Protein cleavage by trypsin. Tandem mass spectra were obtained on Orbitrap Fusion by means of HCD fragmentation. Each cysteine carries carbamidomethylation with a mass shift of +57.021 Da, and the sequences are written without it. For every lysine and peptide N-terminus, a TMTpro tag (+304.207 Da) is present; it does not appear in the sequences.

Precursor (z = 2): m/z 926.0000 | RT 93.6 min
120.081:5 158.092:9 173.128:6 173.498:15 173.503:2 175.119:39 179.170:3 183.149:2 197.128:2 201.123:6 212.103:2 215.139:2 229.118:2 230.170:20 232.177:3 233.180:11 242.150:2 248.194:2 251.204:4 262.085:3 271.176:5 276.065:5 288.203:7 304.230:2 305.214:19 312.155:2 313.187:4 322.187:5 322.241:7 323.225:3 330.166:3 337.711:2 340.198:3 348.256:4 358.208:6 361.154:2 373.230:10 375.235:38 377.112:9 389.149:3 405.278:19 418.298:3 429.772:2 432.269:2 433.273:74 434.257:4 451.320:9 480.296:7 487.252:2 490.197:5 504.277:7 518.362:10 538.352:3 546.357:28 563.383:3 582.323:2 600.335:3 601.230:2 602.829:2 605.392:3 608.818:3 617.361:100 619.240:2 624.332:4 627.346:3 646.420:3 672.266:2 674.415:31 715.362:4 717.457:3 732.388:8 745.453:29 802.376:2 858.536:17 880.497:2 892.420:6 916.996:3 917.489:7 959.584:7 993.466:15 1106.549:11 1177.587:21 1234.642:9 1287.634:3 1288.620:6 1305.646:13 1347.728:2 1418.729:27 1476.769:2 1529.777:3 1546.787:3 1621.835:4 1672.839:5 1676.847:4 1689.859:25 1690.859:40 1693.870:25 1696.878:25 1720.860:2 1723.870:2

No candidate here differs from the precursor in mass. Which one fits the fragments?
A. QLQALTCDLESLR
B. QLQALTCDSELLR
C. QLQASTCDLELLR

Selected: A, QLQALTCDLESLR.

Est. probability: 99%
Ion assignments: 617.361 y5; 433.273 b1; 175.119 y1; 375.235 y3; 674.415 b3; 745.453 b4; 546.357 b2; 1418.729 y12; 1177.587 y10; 405.278 a1; 305.214 tag ion; 858.536 b5; 993.466 y8; 1305.646 y11; 1106.549 y9; 518.362 a2; 377.112 int. TCD; 1234.642 b8; 158.092 y1-NH3; 732.388 y6; 288.203 y2; 959.584 b6; 917.489 parent-NH3++; 504.277 y4; 892.420 y7; 358.208 y3-NH3; 173.128 int. SL-CO; 201.123 int. SL; 1288.620 y11-NH3; 490.197 int. LTCD; 276.065 int. CD; 271.176 y2-NH3; 313.187 int. LQA; 715.362 y6-NH3; 1546.787 b11-NH3; 600.335 y5-NH3; 646.420 a3; 330.166 int. LES; 389.149 int. CDL; 717.457 a4; 262.085 int. TC; 1287.634 y11-H2O; 916.996 parent-H2O++; 312.155 int. LES-H2O; 242.150 int. LQ; 229.118 int. DL; 215.139 int. LT; 197.128 int. LT-H2O; 1476.769 b10; 487.252 y4-NH3; 1347.728 b9